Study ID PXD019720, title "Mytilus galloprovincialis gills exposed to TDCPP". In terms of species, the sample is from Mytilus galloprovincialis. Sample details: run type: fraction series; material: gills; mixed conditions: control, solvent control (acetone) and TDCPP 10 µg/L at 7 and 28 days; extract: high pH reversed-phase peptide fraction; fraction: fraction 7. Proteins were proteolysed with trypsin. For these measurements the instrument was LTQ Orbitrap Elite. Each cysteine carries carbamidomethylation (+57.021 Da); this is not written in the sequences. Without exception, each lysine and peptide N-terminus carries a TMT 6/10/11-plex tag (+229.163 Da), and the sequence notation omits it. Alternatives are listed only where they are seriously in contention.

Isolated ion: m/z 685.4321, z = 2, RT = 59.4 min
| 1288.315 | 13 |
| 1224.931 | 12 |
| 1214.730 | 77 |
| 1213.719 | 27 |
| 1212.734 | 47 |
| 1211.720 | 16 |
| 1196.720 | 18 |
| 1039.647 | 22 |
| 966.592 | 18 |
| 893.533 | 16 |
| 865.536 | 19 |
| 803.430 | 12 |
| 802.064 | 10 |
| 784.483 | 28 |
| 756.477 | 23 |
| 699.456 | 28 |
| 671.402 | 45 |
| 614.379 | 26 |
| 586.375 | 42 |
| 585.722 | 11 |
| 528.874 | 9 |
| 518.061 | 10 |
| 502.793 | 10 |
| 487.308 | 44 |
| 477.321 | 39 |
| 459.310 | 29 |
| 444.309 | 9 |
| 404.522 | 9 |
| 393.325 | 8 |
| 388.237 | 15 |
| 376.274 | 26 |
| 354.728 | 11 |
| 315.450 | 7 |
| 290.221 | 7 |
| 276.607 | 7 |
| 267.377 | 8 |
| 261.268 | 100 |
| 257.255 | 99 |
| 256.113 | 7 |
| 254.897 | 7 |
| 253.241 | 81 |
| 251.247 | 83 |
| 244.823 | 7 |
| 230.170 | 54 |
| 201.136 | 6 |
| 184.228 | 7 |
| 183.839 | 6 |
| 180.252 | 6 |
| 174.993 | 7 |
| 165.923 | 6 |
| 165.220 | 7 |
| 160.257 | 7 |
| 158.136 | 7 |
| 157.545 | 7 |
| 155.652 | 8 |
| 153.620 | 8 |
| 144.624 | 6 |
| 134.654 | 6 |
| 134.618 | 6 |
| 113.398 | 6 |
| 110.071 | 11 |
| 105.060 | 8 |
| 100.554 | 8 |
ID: TGVVIGHTK (very high, 99%)
Mods: only the fixed ones
Formula: C56[13C]8H110N14[15N]2O16
Monoisotopic mass: 1368.8495 Da
Error: +0.1 ppm
Intensity explained: 35%
Cleavages seen: 8 of 8
Protein match: Profilin (MGAL_10B041021, A0A8B6FT25)
Location: 107-115
Protein's organism: Mytilus galloprovincialis
Measured neutral mass: 1368.850 Da
Annotated peaks:
mz,ion
110.07,imm. H
230.17,whole tag
376.27,y1
388.24,b2
459.31,a3
477.32,y2
487.31,b3
586.38,b4
614.38,y3
671.40,y4
699.46,b5
756.48,b6
784.48,y5
865.54,y6-H2O
893.53,b7
1039.65,y8